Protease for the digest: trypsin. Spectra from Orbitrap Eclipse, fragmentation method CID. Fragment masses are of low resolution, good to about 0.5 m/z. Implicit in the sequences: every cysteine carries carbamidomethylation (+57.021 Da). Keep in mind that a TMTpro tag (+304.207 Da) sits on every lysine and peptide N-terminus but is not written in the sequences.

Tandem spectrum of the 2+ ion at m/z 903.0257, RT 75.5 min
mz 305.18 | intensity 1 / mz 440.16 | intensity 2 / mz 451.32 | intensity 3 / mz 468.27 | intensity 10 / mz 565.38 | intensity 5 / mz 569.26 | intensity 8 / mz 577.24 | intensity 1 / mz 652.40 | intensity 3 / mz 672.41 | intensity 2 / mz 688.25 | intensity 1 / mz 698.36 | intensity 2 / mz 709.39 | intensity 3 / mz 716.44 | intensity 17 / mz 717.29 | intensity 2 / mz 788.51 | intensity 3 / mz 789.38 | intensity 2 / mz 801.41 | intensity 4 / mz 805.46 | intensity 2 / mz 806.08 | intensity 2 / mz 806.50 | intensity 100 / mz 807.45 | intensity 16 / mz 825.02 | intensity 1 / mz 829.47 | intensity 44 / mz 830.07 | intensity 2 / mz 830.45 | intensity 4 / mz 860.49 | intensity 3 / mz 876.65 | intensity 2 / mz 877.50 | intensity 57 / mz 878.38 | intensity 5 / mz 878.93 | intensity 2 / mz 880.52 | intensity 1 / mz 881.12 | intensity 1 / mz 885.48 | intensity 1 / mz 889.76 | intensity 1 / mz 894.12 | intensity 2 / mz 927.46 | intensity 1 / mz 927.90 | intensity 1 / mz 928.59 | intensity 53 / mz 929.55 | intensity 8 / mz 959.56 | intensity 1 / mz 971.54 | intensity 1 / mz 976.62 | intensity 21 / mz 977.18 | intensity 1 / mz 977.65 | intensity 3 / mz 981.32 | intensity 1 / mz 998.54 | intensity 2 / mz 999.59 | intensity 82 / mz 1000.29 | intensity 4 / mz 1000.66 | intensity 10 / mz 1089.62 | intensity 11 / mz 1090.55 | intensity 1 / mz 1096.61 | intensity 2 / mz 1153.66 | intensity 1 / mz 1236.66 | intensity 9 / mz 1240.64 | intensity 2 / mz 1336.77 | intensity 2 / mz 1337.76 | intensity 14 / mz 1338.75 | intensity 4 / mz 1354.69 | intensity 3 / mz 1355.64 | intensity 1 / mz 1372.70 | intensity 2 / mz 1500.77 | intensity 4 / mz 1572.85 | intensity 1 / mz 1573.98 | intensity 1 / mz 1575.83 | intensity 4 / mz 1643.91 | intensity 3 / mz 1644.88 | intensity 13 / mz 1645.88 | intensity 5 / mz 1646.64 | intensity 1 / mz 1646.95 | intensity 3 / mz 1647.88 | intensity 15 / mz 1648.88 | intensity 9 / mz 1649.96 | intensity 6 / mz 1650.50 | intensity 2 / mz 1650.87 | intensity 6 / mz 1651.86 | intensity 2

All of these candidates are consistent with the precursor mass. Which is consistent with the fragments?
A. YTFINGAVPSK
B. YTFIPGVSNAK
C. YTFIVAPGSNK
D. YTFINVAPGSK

Which one? C, YTFIVAPGSNK. A count of matched b and y ions gives 12 for A, 11 for B, 20 for C and 10 for D.

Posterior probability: 99%
Peaks accounted for: 440.16 (a1) | 451.32 (y1) | 468.27 (b1) | 565.38 (y2) | 569.26 (b2) | 652.40 (y3) | 698.36 (b3-H2O) | 709.39 (y4) | 716.44 (b3) | 717.29 (b3 M+1) | 788.51 (y5-H2O) | 801.41 (a4) | 806.50 (y5) | 807.45 (y5 M+1) | 829.47 (b4) | 860.49 (y6-NH3) | 877.50 (y6) | 878.38 (y6 M+1) | 894.12 (p-H2O²⁺) | 928.59 (b5) | 929.55 (b5 M+1) | 976.62 (y7) | 999.59 (b6) | 1089.62 (y8) | 1090.55 (y8 M+1) | 1096.61 (b7) | 1153.66 (b8) | 1236.66 (y9) | 1240.64 (b9) | 1336.77 (b10-H2O) | 1337.76 (y10) | 1338.75 (y10 M+1) | 1354.69 (b10) | 1355.64 (b10 M+1)